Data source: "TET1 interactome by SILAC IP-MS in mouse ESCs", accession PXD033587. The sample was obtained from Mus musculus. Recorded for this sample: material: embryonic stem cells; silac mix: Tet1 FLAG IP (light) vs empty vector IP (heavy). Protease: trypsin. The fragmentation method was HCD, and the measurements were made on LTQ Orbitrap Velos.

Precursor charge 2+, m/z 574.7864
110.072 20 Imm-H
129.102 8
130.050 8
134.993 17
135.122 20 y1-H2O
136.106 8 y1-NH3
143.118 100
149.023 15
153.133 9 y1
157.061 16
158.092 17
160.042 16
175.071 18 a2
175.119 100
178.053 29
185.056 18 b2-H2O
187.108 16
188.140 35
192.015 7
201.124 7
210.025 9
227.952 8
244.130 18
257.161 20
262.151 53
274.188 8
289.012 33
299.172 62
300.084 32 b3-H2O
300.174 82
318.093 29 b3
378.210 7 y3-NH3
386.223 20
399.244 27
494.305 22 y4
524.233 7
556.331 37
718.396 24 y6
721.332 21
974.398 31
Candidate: DSDLSHVQNK(+6) (80%)